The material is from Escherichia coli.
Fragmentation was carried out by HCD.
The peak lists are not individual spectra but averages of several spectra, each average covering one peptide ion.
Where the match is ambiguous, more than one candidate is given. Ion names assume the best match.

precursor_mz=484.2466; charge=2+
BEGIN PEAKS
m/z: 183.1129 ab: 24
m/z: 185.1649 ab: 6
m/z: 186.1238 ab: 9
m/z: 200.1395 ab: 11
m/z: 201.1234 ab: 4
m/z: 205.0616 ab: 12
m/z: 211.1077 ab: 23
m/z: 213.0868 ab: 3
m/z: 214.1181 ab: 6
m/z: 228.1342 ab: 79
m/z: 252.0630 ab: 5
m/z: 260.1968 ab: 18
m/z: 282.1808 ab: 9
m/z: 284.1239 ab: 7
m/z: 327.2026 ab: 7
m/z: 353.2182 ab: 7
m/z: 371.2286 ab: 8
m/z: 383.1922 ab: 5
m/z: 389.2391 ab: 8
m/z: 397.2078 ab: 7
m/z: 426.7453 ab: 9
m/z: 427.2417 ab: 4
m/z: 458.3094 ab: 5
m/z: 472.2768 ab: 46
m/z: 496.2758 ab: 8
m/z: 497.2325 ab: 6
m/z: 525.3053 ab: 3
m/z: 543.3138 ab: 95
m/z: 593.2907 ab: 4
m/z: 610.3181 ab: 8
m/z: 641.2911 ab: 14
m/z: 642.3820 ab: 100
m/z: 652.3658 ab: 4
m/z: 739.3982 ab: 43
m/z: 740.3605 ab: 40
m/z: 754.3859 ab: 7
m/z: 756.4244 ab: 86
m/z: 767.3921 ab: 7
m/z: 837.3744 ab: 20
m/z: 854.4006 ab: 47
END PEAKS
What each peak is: y6-H3PO4 (642.3820), y5-H3PO4 (543.3138), y7-H3PO4 (756.4244), b2 (228.1342), y7 (854.4006), y4-H3PO4 (472.2768), y6 (740.3605), b2-NH3 (211.1077), y7-NH3 (837.3744), y2 (260.1968), y5 (641.2911), a2 (200.1395), int. NV-CO (186.1238), y3-H2O (371.2286), y3 (389.2391), b6-H3PO4 (610.3181), b3 (327.2026), int. NV (214.1181)
Match: INVAT(ph)ELK
Confidence in the match: secure
Other contenders: none found
Modifications: phosphorylation on T5
Formula: C39H71N10O16P
Monoisotopic mass: 966.4787 Da
Intensity explained: 77%
Residues the ladder does not order: A4-T5, L7-K8